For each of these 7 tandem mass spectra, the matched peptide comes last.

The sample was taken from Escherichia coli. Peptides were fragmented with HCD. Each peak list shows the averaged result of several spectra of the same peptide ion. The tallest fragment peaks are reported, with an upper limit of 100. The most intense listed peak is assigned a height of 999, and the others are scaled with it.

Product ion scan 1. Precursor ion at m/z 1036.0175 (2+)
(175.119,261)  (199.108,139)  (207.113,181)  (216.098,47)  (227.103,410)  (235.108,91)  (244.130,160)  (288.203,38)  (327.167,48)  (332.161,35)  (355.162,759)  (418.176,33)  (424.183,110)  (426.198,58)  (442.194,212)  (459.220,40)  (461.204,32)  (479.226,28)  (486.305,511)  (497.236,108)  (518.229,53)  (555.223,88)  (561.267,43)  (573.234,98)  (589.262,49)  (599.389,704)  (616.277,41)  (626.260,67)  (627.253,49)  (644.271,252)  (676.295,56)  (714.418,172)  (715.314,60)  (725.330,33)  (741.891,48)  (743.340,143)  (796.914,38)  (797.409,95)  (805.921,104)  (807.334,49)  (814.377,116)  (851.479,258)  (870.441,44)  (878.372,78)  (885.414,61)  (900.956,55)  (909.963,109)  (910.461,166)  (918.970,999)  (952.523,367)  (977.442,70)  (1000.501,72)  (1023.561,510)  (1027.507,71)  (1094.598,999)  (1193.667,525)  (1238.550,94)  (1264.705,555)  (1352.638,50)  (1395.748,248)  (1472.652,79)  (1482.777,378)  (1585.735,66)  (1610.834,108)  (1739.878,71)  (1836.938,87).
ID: AYPEQSMAVAATHDLPTLR
Probability: 0.99
Competing matches: -
Peak identities:
175.119	y1
199.108	internal-PT
207.113	a2
216.098	internal-QS
227.103	internal-PE
235.108	b2
244.130	internal-AAT
288.203	y2
332.161	b3
355.162	internal-PEQ
418.176	internal-QSMA
442.194	internal-PEQS
461.204	b4
486.305	y4
518.229	internal-YPEQ
561.267	a5
573.234	internal-PEQSM
589.262	b5
599.389	y5
644.271	internal-PEQSMA
676.295	b6
714.418	y6
741.891	y14(2+)
796.914	y15-H2O(2+)
797.409	y15-NH3(2+)
805.921	y15(2+)
807.334	b7
851.479	y7
870.441	y16(2+)
878.372	b8
909.963	y17-H2O(2+)
910.461	y17-NH3(2+)
918.970	y17(2+)
952.523	y8
977.442	b9
1000.501	y18(2+)
1023.561	y9
1027.507	parent-NH3(2+)
1094.598	y10
1193.667	y11
1264.705	y12
1395.748	y13
1472.652	b14
1482.777	y14
1585.735	b15
1610.834	y15
1739.878	y16
1836.938	y17

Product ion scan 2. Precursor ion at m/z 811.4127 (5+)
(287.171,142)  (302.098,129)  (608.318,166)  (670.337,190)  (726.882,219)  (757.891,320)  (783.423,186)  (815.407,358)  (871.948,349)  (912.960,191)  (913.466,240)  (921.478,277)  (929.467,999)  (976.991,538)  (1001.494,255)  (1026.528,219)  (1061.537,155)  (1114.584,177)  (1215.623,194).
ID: AQSLASRYPDHLIIGSDQVC(cam)VLDGEITGKPLTEENAR
Probability: 0.90
Competing matches: -
Peak identities:
287.171	internal-TGK
302.098	internal-DGE
608.318	y11(2+)
670.337	b12(2+)
726.882	b13(2+)
757.891	y14(2+)
783.423	b14(2+)
815.407	y15(2+)
871.948	y16(2+)
912.960	b17(2+)
913.466	b17(2+) isotope
921.478	y17(2+)
929.467	y8
976.991	b18(2+)
1001.494	y18(2+)
1026.528	b19(2+)
1114.584	y10
1215.623	y11

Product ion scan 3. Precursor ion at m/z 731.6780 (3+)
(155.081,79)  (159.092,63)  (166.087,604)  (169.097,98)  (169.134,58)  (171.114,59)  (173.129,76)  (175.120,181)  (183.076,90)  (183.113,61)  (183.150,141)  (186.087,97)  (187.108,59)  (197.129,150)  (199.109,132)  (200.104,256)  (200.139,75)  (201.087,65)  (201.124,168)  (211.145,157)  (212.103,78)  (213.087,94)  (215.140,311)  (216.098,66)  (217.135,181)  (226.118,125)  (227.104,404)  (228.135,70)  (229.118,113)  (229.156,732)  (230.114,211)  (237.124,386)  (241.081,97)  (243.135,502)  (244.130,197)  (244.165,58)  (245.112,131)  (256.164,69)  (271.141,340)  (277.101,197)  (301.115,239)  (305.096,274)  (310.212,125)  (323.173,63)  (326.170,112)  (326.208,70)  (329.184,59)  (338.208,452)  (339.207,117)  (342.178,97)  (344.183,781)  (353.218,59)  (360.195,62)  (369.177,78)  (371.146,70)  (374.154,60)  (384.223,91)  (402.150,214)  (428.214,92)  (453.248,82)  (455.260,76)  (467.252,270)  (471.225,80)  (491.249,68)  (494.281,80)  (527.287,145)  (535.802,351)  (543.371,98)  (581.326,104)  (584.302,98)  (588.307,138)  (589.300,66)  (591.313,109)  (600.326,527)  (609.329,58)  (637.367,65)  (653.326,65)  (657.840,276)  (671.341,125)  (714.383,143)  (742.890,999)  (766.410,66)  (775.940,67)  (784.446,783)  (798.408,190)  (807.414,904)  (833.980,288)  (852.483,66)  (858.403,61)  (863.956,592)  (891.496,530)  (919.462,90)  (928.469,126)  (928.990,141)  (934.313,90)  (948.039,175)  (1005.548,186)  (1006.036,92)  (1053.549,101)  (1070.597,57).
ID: AQALAESIEEQDDDTNLIAF
Probability: 0.90
Competing matches: -
Peak identities:
166.087	y1
183.076	b2-NH3
200.104	b2
237.124	y2
271.141	b3
384.223	b4
455.260	b5
584.302	b6
653.326	b7-H2O
671.341	b7
766.410	b8-H2O

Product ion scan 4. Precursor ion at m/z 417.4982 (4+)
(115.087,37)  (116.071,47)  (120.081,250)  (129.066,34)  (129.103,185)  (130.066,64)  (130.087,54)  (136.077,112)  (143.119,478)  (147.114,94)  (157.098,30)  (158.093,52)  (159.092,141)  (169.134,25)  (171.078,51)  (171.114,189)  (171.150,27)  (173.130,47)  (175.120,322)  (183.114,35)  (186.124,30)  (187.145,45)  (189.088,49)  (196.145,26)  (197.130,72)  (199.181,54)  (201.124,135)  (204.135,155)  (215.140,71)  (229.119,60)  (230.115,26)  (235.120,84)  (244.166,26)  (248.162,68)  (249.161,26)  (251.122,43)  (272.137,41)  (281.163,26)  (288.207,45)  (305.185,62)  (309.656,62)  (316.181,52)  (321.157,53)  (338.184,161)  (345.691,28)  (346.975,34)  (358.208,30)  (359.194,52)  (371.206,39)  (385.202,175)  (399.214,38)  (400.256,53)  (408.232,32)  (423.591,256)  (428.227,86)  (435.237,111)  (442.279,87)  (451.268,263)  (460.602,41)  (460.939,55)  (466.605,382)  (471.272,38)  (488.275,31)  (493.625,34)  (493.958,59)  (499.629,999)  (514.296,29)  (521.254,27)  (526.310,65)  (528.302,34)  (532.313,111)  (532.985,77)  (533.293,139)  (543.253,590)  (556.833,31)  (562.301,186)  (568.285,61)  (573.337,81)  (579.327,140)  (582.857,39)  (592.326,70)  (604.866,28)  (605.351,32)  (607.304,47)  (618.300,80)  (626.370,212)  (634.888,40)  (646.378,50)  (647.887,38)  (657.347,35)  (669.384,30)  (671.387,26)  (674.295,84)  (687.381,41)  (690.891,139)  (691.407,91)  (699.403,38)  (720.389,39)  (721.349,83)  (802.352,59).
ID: AVVESIQRVSRPGLR
Probability: 0.90
Competing matches: -
Peak identities:
143.119	a2
158.093	y1-NH3
171.114	b2
175.120	y1
288.207	y2
423.591	y11(3+)
442.279	y4
460.602	b13(3+)
460.939	b13(3+) isotope
466.605	y12(3+)
471.272	internal-QRVS
499.629	y13(3+)
582.857	y10-NH3(2+)
626.370	y11-NH3(2+)
634.888	y11(2+)
690.891	y12-NH3(2+)
699.403	y12(2+)

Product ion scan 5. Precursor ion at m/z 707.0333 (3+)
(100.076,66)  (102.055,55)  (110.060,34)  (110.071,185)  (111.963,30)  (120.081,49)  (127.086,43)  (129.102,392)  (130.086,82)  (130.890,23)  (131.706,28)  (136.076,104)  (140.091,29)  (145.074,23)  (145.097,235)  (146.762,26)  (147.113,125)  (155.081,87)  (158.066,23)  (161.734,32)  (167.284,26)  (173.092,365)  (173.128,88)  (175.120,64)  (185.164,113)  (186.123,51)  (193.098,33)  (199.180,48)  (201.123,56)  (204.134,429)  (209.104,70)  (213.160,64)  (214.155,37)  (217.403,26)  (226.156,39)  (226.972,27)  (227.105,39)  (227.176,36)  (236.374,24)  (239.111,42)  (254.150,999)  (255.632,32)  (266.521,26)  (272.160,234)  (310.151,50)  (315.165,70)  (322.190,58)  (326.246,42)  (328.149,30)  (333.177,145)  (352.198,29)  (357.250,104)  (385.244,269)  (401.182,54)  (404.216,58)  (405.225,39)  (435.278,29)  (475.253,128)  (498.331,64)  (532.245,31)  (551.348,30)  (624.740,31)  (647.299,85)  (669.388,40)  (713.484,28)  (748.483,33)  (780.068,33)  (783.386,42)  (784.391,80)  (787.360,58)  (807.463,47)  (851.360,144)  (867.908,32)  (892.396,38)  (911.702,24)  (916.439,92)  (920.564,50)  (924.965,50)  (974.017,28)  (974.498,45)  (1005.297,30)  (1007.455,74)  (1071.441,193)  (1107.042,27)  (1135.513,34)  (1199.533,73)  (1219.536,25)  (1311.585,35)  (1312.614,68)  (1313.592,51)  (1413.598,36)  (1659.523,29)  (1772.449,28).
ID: ATVILAHTIKGYGM(ox)GDAAEGK
Probability: 0.99
Competing matches: -
Peak identities:
102.055	E immonium
110.071	H immonium
129.102	y1-H2O
130.086	y1-NH3
136.076	Y immonium
145.097	a2
147.113	y1
155.081	b2-H2O
173.092	b2
173.128	internal-TV-CO
185.164	internal-VI-CO
186.123	y2-H2O
199.180	internal-IL-CO
201.123	internal-TV
204.134	y2
209.104	internal-AH
213.160	internal-VI
227.176	internal-IL
239.111	internal-HT
254.150	b3-H2O
272.160	b3
310.151	internal-AHT
315.165	y3-H2O
322.190	internal-LAH
326.246	internal-VIL
333.177	y3
352.198	internal-HTI
357.250	a4
385.244	b4
404.216	y4
435.278	internal-ILAH
475.253	y5
498.331	b5
551.348	b6-H2O
647.299	y7
787.360	y9-CH4SO
807.463	b8
851.360	y9
920.564	b9
974.017	y19(2+)
1007.455	y11-CH4SO
1071.441	y11
1199.533	y12
1312.614	y13

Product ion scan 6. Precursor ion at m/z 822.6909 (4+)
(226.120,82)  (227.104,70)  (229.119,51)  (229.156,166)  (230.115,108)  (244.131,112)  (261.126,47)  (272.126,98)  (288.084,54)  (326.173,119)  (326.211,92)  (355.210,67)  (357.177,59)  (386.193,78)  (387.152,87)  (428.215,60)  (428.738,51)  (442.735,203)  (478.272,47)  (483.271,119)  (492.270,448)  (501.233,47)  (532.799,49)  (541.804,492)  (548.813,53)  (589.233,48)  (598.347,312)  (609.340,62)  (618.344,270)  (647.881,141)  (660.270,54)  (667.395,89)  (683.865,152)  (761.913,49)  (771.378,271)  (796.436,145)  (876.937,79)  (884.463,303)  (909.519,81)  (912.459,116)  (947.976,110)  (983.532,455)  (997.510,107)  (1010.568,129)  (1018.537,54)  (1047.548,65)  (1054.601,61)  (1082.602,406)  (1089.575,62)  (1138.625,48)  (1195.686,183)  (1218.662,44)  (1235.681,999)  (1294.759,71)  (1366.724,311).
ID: ARGAQATDIVVLVVAADDGVMPQTIEAIQHAK
Probability: 0.99
Competing matches: -
Peak identities:
226.120	internal-PQ
229.119	internal-DI
230.115	internal-QT
272.126	internal-DGV
288.084	internal-DDG
355.210	y3
357.177	internal-VAAD
386.193	b8(2+)
387.152	internal-DDGV
442.735	b9(2+)
483.271	y4
492.270	b10(2+)
532.799	b11-H2O(2+)
541.804	b11(2+)
598.347	b12(2+)
609.340	y11-H2O(2+)
618.344	y11(2+)
647.881	b13(2+)
667.395	y6
683.865	y12(2+)
761.913	y14(2+)
771.378	b8
796.436	y7
876.937	y16(2+)
884.463	b9
909.519	y8
912.459	y17(2+)
947.976	y18(2+)
983.532	b10
997.510	y19(2+)
1010.568	y9
1018.537	b21-NH3(2+)
1054.601	a11
1082.602	b11
1138.625	y10
1195.686	b12
1218.662	y11-NH3
1235.681	y11
1294.759	b13
1366.724	y12

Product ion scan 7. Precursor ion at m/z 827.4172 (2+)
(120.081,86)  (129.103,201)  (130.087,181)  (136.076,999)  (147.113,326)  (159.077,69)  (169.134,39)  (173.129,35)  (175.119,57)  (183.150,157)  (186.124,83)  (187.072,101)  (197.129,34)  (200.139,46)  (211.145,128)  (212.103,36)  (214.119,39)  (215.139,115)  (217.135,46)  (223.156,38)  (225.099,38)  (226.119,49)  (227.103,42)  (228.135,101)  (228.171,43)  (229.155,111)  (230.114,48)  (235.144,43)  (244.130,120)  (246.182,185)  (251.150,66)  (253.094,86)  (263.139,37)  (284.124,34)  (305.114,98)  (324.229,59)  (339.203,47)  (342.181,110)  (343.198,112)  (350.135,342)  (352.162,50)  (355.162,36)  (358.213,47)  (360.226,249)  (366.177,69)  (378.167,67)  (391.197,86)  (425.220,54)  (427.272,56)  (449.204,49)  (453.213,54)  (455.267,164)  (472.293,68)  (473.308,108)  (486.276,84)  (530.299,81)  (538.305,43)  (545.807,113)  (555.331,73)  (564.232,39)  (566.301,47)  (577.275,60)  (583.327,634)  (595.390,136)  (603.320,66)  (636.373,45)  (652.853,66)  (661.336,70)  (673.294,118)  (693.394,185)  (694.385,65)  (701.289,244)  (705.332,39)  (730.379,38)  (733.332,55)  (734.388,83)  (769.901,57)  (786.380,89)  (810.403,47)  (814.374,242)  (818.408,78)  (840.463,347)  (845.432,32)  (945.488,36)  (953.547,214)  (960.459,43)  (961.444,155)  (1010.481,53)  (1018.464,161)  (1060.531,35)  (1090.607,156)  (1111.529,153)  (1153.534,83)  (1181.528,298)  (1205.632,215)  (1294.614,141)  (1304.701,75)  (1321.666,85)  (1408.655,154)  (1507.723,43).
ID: DAYVDHLFGYINVK
Probability: 0.99
Competing matches: -
Peak identities:
120.081	F immonium
129.103	y1-H2O
130.087	y1-NH3
136.076	Y immonium
147.113	y1
159.077	a2
186.124	internal-NV-CO
187.072	b2
200.139	internal-IN-CO
214.119	internal-NV
223.156	internal-HL-CO
225.099	internal-DH-CO
228.135	internal-IN
228.171	y2-H2O
229.155	y2-NH3
235.144	internal-YV-CO
246.182	y2
251.150	internal-HL
253.094	internal-DH
263.139	internal-YV
343.198	y3-NH3
350.135	b3
352.162	internal-VDH
360.226	y3
366.177	internal-DHL
378.167	internal-YVD
391.197	internal-YIN
449.204	b4
473.308	y4
545.807	y9(2+)
564.232	b5
603.320	y10(2+)
636.373	y5
652.853	y11(2+)
673.294	a6
693.394	y6
701.289	b6
734.388	y12(2+)
769.901	y13(2+)
786.380	a7
814.374	b7
818.408	parent-H2O(2+)
840.463	y7
953.547	y8
961.444	b8
1018.464	b9
1090.607	y9
1153.534	a10
1181.528	b10
1205.632	y10
1294.614	b11
1304.701	y11
1408.655	b12
1507.723	b13